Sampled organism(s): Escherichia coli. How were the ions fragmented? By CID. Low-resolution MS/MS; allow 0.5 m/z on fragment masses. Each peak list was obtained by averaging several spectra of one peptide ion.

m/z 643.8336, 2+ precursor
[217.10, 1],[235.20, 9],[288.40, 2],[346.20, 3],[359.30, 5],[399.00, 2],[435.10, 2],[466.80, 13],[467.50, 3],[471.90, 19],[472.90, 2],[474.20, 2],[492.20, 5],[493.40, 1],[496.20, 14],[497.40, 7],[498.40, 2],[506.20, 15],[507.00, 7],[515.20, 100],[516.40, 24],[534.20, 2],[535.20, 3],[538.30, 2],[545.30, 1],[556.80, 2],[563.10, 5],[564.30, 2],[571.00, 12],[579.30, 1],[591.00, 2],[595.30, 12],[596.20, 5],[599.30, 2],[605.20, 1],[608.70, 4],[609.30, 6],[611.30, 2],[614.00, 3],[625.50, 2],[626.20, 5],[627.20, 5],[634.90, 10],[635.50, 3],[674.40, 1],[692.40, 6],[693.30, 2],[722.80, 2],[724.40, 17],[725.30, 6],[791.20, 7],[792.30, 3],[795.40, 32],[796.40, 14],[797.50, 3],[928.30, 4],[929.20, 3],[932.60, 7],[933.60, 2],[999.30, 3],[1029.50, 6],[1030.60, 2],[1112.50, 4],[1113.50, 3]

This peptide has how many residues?
Residues: 12.

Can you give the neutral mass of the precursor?
1285.653 Da. Working: subtract the proton mass 1.00728 from the m/z, then multiply by 2.

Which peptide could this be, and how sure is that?
AGEPHAEVHALR
Match confidence: 0.99

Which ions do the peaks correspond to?
y3 = 359.30, y8++ = 466.80, b5-H2O = 474.20, b5 = 492.20, b5 iso1 = 493.40, y4 = 496.20, y9-H2O++ = 506.20, y9++ = 515.20, a6 = 535.20, b6 = 563.10, y10-H2O++ = 571.00, y5 = 595.30, y5 iso1 = 596.20, p-H2O++ = 634.90, b7 = 692.40, b7 iso1 = 693.30, y6 = 724.40, y6 iso1 = 725.30, b8 = 791.20, b8 iso1 = 792.30, y7 = 795.40, y7 iso1 = 796.40, b9 = 928.30, b9 iso1 = 929.20, y8 = 932.60, y8 iso1 = 933.60, b10 = 999.30, y9 = 1029.50, y9 iso1 = 1030.60, b11 = 1112.50, b11 iso1 = 1113.50

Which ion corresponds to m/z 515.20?
m/z: 515.20 | Ion: y9++ | Description: the last 9 residues (PHAEVHALR), charge 2+